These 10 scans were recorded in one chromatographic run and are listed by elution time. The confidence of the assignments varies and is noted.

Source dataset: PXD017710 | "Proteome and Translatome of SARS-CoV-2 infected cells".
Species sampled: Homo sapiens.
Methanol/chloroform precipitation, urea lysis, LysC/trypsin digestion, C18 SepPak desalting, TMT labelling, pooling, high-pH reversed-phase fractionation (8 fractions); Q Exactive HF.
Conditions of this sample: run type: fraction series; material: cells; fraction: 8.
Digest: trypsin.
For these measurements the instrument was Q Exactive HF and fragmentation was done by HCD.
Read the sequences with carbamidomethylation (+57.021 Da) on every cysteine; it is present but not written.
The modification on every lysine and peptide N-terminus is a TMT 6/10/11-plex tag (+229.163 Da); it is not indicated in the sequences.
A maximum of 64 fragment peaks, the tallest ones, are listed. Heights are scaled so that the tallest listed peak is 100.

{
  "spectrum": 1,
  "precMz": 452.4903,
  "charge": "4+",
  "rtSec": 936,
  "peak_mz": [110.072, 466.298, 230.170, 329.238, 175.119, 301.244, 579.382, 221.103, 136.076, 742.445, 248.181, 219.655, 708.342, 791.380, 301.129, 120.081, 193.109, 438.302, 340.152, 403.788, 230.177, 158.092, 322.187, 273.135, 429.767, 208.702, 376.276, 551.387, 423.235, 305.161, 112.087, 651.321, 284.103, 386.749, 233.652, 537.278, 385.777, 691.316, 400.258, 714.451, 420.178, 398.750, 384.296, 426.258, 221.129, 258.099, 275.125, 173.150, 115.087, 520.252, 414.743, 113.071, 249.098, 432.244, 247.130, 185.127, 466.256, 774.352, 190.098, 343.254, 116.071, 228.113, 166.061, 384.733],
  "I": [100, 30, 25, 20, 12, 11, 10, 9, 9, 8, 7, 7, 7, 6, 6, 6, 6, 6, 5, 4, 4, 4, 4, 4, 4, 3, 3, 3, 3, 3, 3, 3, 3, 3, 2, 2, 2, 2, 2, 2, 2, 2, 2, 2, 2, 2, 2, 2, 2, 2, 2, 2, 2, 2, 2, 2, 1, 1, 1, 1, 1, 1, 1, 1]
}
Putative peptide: VHIYHHT(-18.01)GNNTFR, good, 90%
Chemical formula: C79[13C]4H120N25[15N]O20
Explained intensity: 80%
Bond coverage: 11 of 12
Organism: Homo sapiens
Precursor neutral mass: 1805.932 Da
Stretches of unproven order: none
Fragment ions: 110.072 -> Imm-H; 112.087 -> Imm-R-NH3; 120.081 -> Imm-F; 136.076 -> Imm-Y; 158.092 -> y1-NH3; 175.119 -> y1; 193.109 -> internal HT(-18.01)-CO; 221.103 -> internal HT(-18.01); 230.170 -> tag ion; 233.652 -> b2++; 247.130 -> internal HH-CO; 273.135 -> internal YH-CO; 275.125 -> internal HH; 301.129 -> internal YH; 301.244 -> a1; 305.161 -> y2-NH3; 322.187 -> y2; 329.238 -> b1; 423.235 -> y3; 438.302 -> a2; 466.298 -> b2; 520.252 -> y4-NH3; 537.278 -> y4; 551.387 -> a3; 579.382 -> b3; 651.321 -> y5; 691.316 -> y6-NH3; 708.342 -> y6; 714.451 -> a4; 742.445 -> b4; 774.352 -> y7-NH3; 791.380 -> y7

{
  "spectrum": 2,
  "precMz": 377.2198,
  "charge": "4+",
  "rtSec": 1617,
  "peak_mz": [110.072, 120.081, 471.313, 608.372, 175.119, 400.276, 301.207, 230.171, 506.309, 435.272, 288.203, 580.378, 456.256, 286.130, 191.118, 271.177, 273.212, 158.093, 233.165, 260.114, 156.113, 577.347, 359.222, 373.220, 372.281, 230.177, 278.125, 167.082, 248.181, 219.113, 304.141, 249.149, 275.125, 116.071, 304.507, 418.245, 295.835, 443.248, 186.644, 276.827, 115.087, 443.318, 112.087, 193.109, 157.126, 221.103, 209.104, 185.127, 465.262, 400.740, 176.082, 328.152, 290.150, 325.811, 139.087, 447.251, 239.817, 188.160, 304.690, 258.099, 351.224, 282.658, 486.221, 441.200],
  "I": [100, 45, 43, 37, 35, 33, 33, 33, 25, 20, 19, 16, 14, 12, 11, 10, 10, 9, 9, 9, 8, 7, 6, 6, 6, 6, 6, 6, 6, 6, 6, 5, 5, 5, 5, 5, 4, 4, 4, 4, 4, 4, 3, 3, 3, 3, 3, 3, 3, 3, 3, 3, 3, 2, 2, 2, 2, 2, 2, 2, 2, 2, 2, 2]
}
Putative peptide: AVAHHTT(-18.01)AAFIR, tentative, 45%; or AVAHHT(-18.01)TAAFIR, tentative, 45%
Organism: Homo sapiens
Precursor neutral mass: 1504.850 Da
Fragment ions for the leading candidate: 110.072 -> Imm-H; 112.087 -> Imm-R-NH3; 120.081 -> Imm-F; 158.093 -> y1-NH3; 175.119 -> y1; 191.118 -> internal AF-CO; 209.104 -> internal AH; 219.113 -> internal AF; 230.171 -> tag ion; 249.149 -> b5+++; 271.177 -> y2-NH3; 273.212 -> a1; 275.125 -> internal HH; 288.203 -> y2; 290.150 -> internal AAF; 301.207 -> b1; 304.690 -> b4++; 372.281 -> a2; 373.220 -> b5++; 400.276 -> b2; 418.245 -> y3-NH3; 435.272 -> y3; 443.318 -> a3; 456.256 -> b7-H2O++; 465.262 -> b7++; 471.313 -> b3; 506.309 -> y4; 577.347 -> y5; 580.378 -> a4; 608.372 -> b4

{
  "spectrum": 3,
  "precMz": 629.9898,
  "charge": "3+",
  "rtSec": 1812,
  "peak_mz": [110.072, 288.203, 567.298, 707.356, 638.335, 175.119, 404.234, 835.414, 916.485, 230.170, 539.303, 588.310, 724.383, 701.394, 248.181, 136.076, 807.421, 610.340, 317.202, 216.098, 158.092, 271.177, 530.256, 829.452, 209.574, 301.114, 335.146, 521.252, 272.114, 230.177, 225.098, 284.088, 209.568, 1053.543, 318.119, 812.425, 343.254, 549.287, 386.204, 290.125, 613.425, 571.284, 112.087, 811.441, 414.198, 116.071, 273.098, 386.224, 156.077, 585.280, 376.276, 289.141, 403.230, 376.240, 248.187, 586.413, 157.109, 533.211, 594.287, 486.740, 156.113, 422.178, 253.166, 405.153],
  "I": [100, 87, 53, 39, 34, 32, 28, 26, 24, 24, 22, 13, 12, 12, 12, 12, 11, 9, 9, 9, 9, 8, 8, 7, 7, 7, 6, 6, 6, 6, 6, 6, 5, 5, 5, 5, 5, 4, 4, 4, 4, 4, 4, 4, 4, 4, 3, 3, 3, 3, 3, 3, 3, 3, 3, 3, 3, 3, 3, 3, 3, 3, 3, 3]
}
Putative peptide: SSYAS(-18.01)QHSQLGQDLR, good, 90%
Chemical formula: C77[13C]4H127N24[15N]O27
Explained intensity: 86%
Bond coverage: 13 of 14
Organism: Homo sapiens
Precursor neutral mass: 1886.948 Da
Stretches of unproven order: G11-Q12
Fragment ions: 110.072 -> Imm-H; 112.087 -> Imm-R-NH3; 136.076 -> Imm-Y; 157.109 -> y1-H2O; 158.092 -> y1-NH3; 175.119 -> y1; 216.098 -> internal SQ; 225.098 -> internal HS; 230.170 -> tag ion; 271.177 -> y2-NH3; 288.203 -> y2; 301.114 -> internal GQD; 317.202 -> b1; 335.146 -> internal S(-18.01)QH; 376.240 -> a2; 386.204 -> y3-NH3; 386.224 -> b2-H2O; 403.230 -> y3; 404.234 -> b2; 414.198 -> internal LGQD; 422.178 -> internal S(-18.01)QHS; 486.740 -> b7++; 521.252 -> b8-H2O++; 530.256 -> b8++; 539.303 -> a3; 549.287 -> b3-H2O; 567.298 -> b3; 571.284 -> y5-NH3; 585.280 -> b9-H2O++; 588.310 -> y5; 594.287 -> b9++; 610.340 -> a4; 638.335 -> b4; 701.394 -> y6; 707.356 -> b5; 807.421 -> a6; 811.441 -> y7-H2O; 812.425 -> y7-NH3; 829.452 -> y7; 835.414 -> b6; 916.485 -> y8; 1053.543 -> y9

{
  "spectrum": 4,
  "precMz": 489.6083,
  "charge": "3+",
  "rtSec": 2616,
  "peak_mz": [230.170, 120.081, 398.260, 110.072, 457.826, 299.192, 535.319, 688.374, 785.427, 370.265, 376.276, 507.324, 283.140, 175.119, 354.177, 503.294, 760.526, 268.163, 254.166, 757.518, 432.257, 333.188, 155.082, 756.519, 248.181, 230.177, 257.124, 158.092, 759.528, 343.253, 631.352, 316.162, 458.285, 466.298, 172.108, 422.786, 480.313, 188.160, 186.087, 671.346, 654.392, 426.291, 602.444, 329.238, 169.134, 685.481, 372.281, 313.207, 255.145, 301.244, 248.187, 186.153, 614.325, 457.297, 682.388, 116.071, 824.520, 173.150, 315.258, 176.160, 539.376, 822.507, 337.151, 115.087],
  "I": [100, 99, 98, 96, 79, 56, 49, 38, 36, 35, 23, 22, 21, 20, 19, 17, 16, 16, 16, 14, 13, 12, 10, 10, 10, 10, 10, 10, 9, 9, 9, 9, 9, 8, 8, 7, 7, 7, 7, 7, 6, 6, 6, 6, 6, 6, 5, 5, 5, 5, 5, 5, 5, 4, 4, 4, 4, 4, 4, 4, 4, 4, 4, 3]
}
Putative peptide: S(-18.01)VHFPGQAVGTR, good, 90%
Chemical formula: C63[13C]4H104N19[15N]O17
Explained intensity: 71%
Bond coverage: 10 of 11
Organism: Homo sapiens
Precursor neutral mass: 1465.803 Da
Stretches of unproven order: G10-T11
Fragment ions: 110.072 -> Imm-H; 120.081 -> Imm-F; 155.082 -> internal PG; 158.092 -> y1-NH3; 175.119 -> y1; 186.087 -> internal GQ; 230.170 -> tag ion; 257.124 -> internal GQA; 268.163 -> b3++; 283.140 -> internal PGQ; 299.192 -> b1; 316.162 -> y3-NH3; 333.188 -> y3; 354.177 -> internal PGQA; 370.265 -> a2; 398.260 -> b2; 432.257 -> y4; 503.294 -> y5; 507.324 -> a3; 535.319 -> b3; 614.325 -> y6-NH3; 631.352 -> y6; 654.392 -> a4; 671.346 -> y7-NH3; 682.388 -> b4; 688.374 -> y7; 785.427 -> y8

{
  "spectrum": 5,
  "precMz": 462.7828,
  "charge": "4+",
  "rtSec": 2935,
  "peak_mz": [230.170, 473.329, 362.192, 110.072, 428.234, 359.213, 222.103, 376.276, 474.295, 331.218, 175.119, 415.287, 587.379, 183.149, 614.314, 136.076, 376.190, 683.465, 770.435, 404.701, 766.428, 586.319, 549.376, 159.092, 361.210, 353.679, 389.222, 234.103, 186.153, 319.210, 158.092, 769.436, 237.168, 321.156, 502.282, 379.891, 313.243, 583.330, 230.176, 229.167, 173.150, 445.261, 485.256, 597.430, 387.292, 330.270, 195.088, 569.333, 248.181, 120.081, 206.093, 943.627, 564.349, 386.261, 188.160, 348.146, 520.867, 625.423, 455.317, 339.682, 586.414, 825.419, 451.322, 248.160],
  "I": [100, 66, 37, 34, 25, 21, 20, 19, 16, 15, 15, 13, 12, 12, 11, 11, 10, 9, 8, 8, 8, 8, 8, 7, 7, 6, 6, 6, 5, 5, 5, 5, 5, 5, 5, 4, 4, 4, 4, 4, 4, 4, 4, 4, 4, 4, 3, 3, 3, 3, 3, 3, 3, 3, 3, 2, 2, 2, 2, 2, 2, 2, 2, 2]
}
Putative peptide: ES(-18.01)WHGKPLPK, good, 90%
Chemical formula: C79[13C]12H141N18[15N]3O19
Explained intensity: 63%
Bond coverage: 9 of 9
Organism: Homo sapiens
Precursor neutral mass: 1847.102 Da
Stretches of unproven order: none
Fragment ions: 110.072 -> Imm-H; 159.092 -> Imm-W; 195.088 -> internal HG; 230.170 -> tag ion; 237.168 -> y2++; 331.218 -> a1; 359.213 -> b1; 376.190 -> b4++; 376.276 -> y1; 387.292 -> internal GK-CO; 389.222 -> b6+++; 404.701 -> b5++; 415.287 -> internal GK; 428.234 -> b2; 455.317 -> y2-H2O; 473.329 -> y2; 474.295 -> y8+++; 520.867 -> y5++; 549.376 -> y6++; 583.330 -> b6++; 586.319 -> a3; 586.414 -> y3; 614.314 -> b3; 625.423 -> internal GKPL; 683.465 -> y4

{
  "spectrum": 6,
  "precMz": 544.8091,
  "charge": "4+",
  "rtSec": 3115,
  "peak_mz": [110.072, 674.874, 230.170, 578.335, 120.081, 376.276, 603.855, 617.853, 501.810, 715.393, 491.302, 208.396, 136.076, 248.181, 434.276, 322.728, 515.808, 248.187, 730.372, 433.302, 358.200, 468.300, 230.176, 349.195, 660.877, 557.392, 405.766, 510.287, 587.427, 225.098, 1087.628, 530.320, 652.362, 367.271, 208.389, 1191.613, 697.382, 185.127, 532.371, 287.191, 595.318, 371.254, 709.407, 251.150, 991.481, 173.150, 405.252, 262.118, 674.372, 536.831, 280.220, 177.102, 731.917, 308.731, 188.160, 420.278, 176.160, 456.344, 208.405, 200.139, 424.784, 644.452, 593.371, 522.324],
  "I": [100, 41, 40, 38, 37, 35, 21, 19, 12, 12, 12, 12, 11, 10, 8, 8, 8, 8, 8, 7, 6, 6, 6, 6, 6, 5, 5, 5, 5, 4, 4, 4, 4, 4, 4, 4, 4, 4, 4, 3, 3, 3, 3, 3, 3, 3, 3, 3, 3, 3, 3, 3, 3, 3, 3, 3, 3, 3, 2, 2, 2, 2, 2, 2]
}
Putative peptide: KGPS(-18.01)GYGFNLHSDK, good, 90%
Chemical formula: C91[13C]12H157N22[15N]3O26
Explained intensity: 69%
Bond coverage: 13 of 13
Organism: Homo sapiens
Precursor neutral mass: 2175.207 Da
Stretches of unproven order: none
Fragment ions: 110.072 -> Imm-H; 120.081 -> Imm-F; 136.076 -> Imm-Y; 225.098 -> internal HS; 230.170 -> tag ion; 251.150 -> internal LH; 262.118 -> internal FN; 322.728 -> b2++; 349.195 -> y4-H2O++; 358.200 -> y4++; 371.254 -> b3++; 376.276 -> y1; 405.766 -> b4++; 434.276 -> b5++; 491.302 -> y2; 515.808 -> b6++; 578.335 -> y3; 587.427 -> b1; 617.853 -> b8++; 644.452 -> b2; 674.874 -> b9++; 697.382 -> y4-H2O; 715.393 -> y4; 1087.628 -> b7

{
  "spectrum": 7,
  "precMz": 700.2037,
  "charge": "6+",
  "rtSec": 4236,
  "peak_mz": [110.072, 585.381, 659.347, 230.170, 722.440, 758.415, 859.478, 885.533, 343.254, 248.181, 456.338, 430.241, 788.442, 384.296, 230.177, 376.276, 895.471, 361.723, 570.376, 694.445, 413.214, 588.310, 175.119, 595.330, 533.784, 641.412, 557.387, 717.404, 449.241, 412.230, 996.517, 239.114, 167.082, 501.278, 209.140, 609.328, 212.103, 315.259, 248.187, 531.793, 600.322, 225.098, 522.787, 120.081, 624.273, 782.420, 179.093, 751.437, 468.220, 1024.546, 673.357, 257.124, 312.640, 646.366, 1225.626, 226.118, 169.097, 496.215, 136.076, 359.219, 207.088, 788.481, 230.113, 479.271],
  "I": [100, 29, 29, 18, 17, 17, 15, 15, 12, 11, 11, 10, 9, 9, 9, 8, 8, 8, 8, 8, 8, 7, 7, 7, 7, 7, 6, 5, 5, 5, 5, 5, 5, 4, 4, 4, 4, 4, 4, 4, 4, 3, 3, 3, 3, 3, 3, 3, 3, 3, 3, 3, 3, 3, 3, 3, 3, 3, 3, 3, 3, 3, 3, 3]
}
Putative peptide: LIEHPSSSHQMLSEIRPQAIEQVQTQTHVASAPASR via the M+3 peak, good, 90%
Chemical formula: C176[13C]4H295N54[15N]O58S
Explained intensity: 69%
Bond coverage: 15 of 35
Organism: Homo sapiens
Precursor neutral mass: 4195.179 Da (M+3 peak)
Stretches of unproven order: P5-H9, M11-Q24, T25-Q26, P33-S35
Fragment ions: 110.072 -> Imm-H; 169.097 -> internal AP; 175.119 -> y1; 207.088 -> internal SH-H2O; 212.103 -> internal QT-H2O; 225.098 -> internal SH; 226.118 -> internal PQ; 230.113 -> internal QT; 230.170 -> tag ion; 239.114 -> internal TH; 315.259 -> a1; 343.254 -> b1; 361.723 -> b4++; 412.230 -> y4-H2O; 413.214 -> y4-NH3; 430.241 -> y4; 449.241 -> b10+++; 456.338 -> b2; 468.220 -> internal TQTH; 496.215 -> internal PSSSH; 501.278 -> y5; 531.793 -> b8-H2O++; 557.387 -> a3; 585.381 -> b3; 588.310 -> y6; 600.322 -> b9-H2O++; 609.328 -> b9++; 624.273 -> internal PSSSHQ; 659.347 -> y7; 673.357 -> b10++; 694.445 -> a4; 722.440 -> b4; 758.415 -> y8; 895.471 -> y9; 996.517 -> y10; 1225.626 -> y12

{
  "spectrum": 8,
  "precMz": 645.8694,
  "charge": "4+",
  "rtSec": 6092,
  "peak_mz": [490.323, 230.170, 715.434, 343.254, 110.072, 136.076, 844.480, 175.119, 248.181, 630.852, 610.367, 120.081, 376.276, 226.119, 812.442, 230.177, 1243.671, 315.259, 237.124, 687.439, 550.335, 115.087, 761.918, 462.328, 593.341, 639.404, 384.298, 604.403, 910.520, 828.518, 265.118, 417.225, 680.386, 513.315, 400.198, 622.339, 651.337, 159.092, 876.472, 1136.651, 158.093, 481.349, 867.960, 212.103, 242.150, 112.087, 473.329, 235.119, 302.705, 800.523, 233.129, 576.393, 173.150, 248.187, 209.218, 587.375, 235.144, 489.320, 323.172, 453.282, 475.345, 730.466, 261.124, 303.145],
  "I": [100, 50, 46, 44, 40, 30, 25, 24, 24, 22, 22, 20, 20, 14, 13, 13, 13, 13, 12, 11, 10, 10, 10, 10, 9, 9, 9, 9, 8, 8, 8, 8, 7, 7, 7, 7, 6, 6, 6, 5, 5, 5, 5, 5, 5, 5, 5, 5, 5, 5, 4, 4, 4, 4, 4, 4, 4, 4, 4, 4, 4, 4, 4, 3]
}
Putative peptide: LFPQLQTYVPYRPHPPQLR via the M+1 peak, firm, 99%
Chemical formula: C120[13C]4H188N31[15N]O28
Explained intensity: 77%
Bond coverage: 13 of 18
Organism: Homo sapiens
Precursor neutral mass: 2579.448 Da (M+1 peak)
Stretches of unproven order: P10-R12, P13-H14, P16-L18
Fragment ions: 110.072 -> Imm-H; 112.087 -> Imm-R-NH3; 120.081 -> Imm-F; 136.076 -> Imm-Y; 158.093 -> y1-NH3; 175.119 -> y1; 226.119 -> internal PQ; 230.170 -> tag ion; 233.129 -> internal PY-CO; 235.119 -> internal PH; 237.124 -> internal TY-CO; 242.150 -> internal QL; 261.124 -> internal PY; 265.118 -> internal TY; 315.259 -> a1; 323.172 -> internal PPQ; 343.254 -> b1; 417.225 -> internal PYR; 462.328 -> a2; 490.323 -> b2; 513.315 -> y4; 587.375 -> b3; 593.341 -> y5-NH3; 610.367 -> y5; 622.339 -> y15+++; 630.852 -> y10++; 651.337 -> internal PYRPH; 680.386 -> y11++; 687.439 -> a4; 715.434 -> b4; 761.918 -> y12++; 800.523 -> a5; 812.442 -> y13++; 828.518 -> b5; 844.480 -> y7; 867.960 -> y14-NH3++; 876.472 -> y14++; 1243.671 -> y10-NH3

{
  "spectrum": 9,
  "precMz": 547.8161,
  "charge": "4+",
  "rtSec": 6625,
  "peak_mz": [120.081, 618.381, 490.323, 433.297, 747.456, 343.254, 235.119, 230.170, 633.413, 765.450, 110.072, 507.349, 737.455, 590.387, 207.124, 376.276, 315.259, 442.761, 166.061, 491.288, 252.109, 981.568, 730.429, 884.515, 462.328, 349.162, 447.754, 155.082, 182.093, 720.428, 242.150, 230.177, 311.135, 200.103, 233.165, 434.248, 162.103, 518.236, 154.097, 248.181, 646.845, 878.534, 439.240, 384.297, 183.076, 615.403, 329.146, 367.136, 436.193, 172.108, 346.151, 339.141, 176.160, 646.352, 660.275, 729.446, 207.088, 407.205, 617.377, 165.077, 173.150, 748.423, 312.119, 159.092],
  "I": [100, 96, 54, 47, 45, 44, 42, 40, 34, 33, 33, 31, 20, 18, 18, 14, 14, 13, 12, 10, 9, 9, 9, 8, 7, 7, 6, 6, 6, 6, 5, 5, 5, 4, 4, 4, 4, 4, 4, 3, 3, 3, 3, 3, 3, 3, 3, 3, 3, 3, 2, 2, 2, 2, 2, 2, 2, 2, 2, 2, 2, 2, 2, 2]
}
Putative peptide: LFQFLQAEPHNSLGK via the M+1 peak, firm, 99%
Chemical formula: C96[13C]8H161N23[15N]2O26
Explained intensity: 86%
Bond coverage: 11 of 14
Organism: Homo sapiens
Precursor neutral mass: 2187.235 Da (M+1 peak)
Stretches of unproven order: Q6-E8, S12-L13
Fragment ions: 110.072 -> Imm-H; 120.081 -> Imm-F; 172.108 -> internal QA-CO; 200.103 -> internal QA; 207.124 -> internal PH-CO; 230.170 -> tag ion; 235.119 -> internal PH; 242.150 -> internal LQ; 252.109 -> internal HN; 311.135 -> internal QAE-H2O; 315.259 -> a1; 329.146 -> internal QAE; 339.141 -> internal HNS; 343.254 -> b1; 349.162 -> internal PHN; 376.276 -> y1; 433.297 -> y2; 434.248 -> y6-NH3++; 436.193 -> internal PHNS; 442.761 -> y6++; 462.328 -> a2; 490.323 -> b2; 491.288 -> y7++; 590.387 -> a3; 615.403 -> y4-H2O; 618.381 -> b3; 633.413 -> y4; 646.352 -> y10-H2O++; 646.845 -> y10-NH3++; 729.446 -> y5-H2O; 730.429 -> y5-NH3; 737.455 -> a4; 747.456 -> y5; 748.423 -> b4-NH3; 765.450 -> b4; 878.534 -> b5; 884.515 -> y6; 981.568 -> y7

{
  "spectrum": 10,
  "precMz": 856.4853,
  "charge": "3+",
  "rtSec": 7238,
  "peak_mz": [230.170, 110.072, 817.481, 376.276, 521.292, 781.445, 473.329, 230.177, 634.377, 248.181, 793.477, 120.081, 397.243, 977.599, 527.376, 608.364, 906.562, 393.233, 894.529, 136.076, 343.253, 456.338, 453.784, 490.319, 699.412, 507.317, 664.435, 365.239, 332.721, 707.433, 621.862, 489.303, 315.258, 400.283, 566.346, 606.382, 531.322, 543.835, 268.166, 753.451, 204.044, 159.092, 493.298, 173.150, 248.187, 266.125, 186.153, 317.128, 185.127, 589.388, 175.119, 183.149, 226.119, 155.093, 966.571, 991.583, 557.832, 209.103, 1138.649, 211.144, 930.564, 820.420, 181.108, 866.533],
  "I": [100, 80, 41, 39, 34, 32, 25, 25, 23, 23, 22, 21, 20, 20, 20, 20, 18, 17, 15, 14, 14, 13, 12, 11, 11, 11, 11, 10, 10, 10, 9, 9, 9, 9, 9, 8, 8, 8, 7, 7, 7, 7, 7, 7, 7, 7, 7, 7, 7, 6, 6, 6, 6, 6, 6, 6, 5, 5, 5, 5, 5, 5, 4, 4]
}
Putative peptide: IIAHELAHQWFGNLVTMK via the M+1 peak, firm, 99%
Chemical formula: C114[13C]8H190N28[15N]2O28S
Explained intensity: 54%
Bond coverage: 15 of 17
Organism: Homo sapiens
Precursor neutral mass: 2566.434 Da (M+1 peak)
Stretches of unproven order: G12-L14
Fragment ions: 110.072 -> Imm-H; 120.081 -> Imm-F; 159.092 -> Imm-W; 181.108 -> internal AH-CO; 185.127 -> internal IA; 209.103 -> internal AH; 230.170 -> tag ion; 266.125 -> internal HQ; 315.258 -> a1; 332.721 -> b4++; 343.253 -> b1; 376.276 -> y1; 397.243 -> b5++; 453.784 -> b6++; 456.338 -> b2; 489.303 -> b7++; 507.317 -> y2; 527.376 -> b3; 557.832 -> b8++; 608.364 -> y3; 621.862 -> b9++; 664.435 -> b4; 707.433 -> y4; 793.477 -> b5; 906.562 -> b6; 977.599 -> b7; 991.583 -> y7; 1138.649 -> y8